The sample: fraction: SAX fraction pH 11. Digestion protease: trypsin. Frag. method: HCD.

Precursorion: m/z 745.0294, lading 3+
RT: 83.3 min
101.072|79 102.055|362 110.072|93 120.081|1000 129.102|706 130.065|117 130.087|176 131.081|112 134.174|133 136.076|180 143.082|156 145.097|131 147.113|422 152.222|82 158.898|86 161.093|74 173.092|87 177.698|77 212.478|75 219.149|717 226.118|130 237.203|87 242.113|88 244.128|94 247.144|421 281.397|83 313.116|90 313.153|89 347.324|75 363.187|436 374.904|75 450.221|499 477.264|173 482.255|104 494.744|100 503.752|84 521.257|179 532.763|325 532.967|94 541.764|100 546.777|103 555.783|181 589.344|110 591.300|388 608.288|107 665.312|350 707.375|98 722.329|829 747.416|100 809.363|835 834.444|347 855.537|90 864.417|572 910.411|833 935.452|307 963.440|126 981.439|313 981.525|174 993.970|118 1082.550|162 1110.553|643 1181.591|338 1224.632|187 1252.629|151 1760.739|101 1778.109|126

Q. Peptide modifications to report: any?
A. No, nothing to report.

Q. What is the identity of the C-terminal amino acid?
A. K, lysine.

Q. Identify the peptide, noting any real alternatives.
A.
  VFSVRGTSFEAAATSGGSASSEK, probability 0.99

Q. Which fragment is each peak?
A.
147.113,y1
363.187,y3
450.221,y4
521.257,y5
608.288,y6
665.312,y7
722.329,y8
809.363,y9
910.411,y10
981.439,y11
993.970,y21++
247.144,b2
589.344,b5
747.416,b7
834.444,b8
981.525,b9
1110.553,b10
555.783,b10++
1181.591,b11
591.300,b11++
1252.629,b12
129.102,y1-H2O
130.087,y1-NH3
173.092,y3-H2O++
963.440,y11-H2O
482.255,b9-H2O++
546.777,b10-H2O++
219.149,a2
1224.632,a12
143.082,int(AA)
226.118,int(AAT-H2O)
244.128,int(AAT)
102.055,imm. E
120.081,imm. F